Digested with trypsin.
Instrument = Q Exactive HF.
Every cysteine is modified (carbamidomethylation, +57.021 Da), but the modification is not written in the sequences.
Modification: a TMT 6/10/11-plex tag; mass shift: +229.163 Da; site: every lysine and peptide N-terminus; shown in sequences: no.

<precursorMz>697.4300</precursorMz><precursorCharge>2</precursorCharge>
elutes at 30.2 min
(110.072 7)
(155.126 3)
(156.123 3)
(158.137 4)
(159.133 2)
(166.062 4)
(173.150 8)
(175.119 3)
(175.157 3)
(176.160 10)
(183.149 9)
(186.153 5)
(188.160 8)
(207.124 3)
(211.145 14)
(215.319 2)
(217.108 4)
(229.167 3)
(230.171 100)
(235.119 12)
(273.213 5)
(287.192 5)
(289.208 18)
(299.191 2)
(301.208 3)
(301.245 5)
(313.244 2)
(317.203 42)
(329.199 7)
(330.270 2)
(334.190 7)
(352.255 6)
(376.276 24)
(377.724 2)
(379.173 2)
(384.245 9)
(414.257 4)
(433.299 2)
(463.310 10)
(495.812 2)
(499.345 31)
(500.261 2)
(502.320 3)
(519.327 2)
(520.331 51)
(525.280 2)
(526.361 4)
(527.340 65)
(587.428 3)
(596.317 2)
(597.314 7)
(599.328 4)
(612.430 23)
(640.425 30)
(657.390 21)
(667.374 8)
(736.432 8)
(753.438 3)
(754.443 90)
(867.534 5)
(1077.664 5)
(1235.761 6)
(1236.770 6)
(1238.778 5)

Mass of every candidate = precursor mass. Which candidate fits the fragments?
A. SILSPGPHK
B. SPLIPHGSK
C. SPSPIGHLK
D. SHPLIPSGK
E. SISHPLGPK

B
Totals of matched b and y ions: 3 for A, 13 for B, 4 for C, 5 for D and 3 for E.

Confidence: probable
Marked peaks: immonium H = 110.072; internal PL-CO = 183.149; internal PH-CO = 207.124; internal PL = 211.145; tag ion = 230.171; internal PH = 235.119; a1 = 289.208; b1 = 317.203; y4²⁺ = 329.199; y1 = 376.276; y5²⁺ = 377.724; internal PHGS = 379.173; b2 = 414.257; y2 = 463.310; a3 = 499.345; y3-H2O = 502.320; y3 = 520.331; b3 = 527.340; a4 = 612.430; b4 = 640.425; y4 = 657.390; y5-H2O = 736.432; y5 = 754.443; y6 = 867.534; y8 = 1077.664